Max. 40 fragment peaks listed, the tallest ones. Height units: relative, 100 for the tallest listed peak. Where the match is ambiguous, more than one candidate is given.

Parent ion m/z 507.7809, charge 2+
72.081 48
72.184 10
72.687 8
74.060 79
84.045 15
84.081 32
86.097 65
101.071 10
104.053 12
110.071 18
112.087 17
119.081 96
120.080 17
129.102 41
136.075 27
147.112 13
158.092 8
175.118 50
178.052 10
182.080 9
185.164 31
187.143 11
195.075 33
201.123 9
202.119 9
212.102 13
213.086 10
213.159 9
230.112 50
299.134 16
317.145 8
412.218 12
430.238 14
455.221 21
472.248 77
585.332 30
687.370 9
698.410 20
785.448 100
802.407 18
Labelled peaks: y1 = 175.118, y4 = 472.248, y5 = 585.332, y6 = 698.410, y7 = 785.448, b2 = 230.112, b3 = 317.145, y1-NH3 = 158.092, y4-NH3 = 455.221, b2-H2O = 212.102, b2-NH3 = 213.086, b3-H2O = 299.134, b4-H2O = 412.218, a1 = 74.060, a2 = 202.119, int SL = 201.123, immonium E-H2O = 84.045, immonium L/I = 86.097, immonium Q = 101.071, immonium R-NH3 = 112.087
Shortlist:
1. TQSLLPAER - 99%
Formula: C43H75N13O15
Calculated monoisotopic mass: 1013.5506 Da
Precursor error: -3.3 ppm
Matched intensity: 57%
Source protein: Uncharacterized protein (NITMOv2_4858, A0A0K2GJV9)
Location: 38-46

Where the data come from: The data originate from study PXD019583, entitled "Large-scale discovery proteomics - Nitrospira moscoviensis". The sample comes from Nitrospira moscoviensis. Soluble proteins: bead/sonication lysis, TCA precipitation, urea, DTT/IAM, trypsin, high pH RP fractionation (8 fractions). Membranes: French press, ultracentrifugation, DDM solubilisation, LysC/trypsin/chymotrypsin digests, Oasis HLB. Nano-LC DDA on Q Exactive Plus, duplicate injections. The sample: run type: fraction series; strain: M-1; genome: NZ_CP011801.1; material: cells; medium: NOB mineral salts medium with nitrite; setting: membrane bioreactor, steady state; extract: soluble protein fraction, high pH reversed-phase fractionated; fraction: high pH fraction 3. Cleavage enzyme: trypsin.